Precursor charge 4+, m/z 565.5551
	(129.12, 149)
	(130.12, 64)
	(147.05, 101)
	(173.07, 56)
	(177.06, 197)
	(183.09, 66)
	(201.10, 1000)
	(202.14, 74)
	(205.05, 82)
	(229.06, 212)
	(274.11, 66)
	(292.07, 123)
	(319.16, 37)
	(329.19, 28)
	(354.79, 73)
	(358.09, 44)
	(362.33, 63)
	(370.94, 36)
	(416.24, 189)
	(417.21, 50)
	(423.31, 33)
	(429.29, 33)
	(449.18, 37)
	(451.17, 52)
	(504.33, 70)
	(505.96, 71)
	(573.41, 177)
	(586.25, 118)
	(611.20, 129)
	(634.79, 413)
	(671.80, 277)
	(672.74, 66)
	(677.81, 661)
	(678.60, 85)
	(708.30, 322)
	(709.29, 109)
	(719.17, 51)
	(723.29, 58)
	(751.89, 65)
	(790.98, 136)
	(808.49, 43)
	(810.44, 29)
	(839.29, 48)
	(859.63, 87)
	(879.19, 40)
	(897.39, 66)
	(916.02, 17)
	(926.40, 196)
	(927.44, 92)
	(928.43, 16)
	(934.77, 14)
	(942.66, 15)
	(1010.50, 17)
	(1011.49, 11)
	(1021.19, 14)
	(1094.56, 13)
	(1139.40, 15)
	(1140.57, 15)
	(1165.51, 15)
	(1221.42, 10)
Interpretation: DLEALHSLLKEISSHGLPGDK, probability 0.99
Modifications: none
Formula: C99H163N27O33
Precursor error: +0.3 ppm
Intensity explained: 65%
Cleavages seen: 14 of 20
Protein: Dystonin (Dst, Q91ZU6)
Position in protein: 4250-4270
Protein's organism: Mus musculus
Order taken from the database: D1-L2, S7-L9, K10-E11, G16-L17, G19-D20
Peak labels: [(147.05, "y1"), (319.16, "y3"), (416.24, "y4"), (586.25, "y6"), (723.29, "y7"), (362.33, "y7^2"), (810.44, "y8"), (897.39, "y9"), (1010.50, "y10"), (505.96, "y10^2"), (423.31, "y12^3"), (790.98, "y15^2"), (859.63, "y16^2"), (573.41, "y16^3"), (611.20, "y17^3"), (677.81, "y19^3"), (229.06, "b2"), (358.09, "b3"), (429.29, "b4"), (129.12, "y1-H2O"), (671.80, "y19-H2O^3"), (201.10, "a2"), (634.79, "y12^2 or y18^3"), (417.21, "y4+i"), (1011.49, "y10+i")]

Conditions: The sample comes from Mus musculus. Sample details: strain: Swiss; material: brain synaptic membrane fraction; time: postnatal day 15; extract: co-immunoprecipitation, on-bead tryptic digest. The protease used was trypsin. Run on Orbitrap Fusion, fragmented with HCD. Fragment masses are of low resolution, good to about 0.5 m/z.